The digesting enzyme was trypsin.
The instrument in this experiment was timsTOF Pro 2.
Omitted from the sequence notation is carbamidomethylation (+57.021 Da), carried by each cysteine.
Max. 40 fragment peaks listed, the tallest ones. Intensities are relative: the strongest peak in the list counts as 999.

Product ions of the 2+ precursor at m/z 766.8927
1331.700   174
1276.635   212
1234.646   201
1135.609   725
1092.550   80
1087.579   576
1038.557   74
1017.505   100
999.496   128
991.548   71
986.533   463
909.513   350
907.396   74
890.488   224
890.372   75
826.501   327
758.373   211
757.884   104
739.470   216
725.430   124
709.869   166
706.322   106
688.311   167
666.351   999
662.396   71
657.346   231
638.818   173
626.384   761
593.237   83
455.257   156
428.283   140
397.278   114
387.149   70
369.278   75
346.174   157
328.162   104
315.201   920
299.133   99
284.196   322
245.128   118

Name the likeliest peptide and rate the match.
NSPFTCSLPTLPAK
Probability: 99%

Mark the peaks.
mz,ion
315.201,y3
428.283,y4
626.384,y6
739.470,y7
826.501,y8
986.533,y9
1087.579,y10
1234.646,y11
1331.700,y12
666.351,y12 2+
709.869,y13 2+
299.133,b3
907.396,b8
657.346,y12-H2O 2+
890.372,b8-NH3
757.884,precursor-H2O 2+
758.373,precursor-NH3 2+
245.128,internal-PF
328.162,internal-PFT-H2O
346.174,internal-PFT
593.237,internal-PFTCS
706.322,internal-PFTCSL

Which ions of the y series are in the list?
y3, y4, y6, y7, y8, y9, y10, y11, y12 and y13.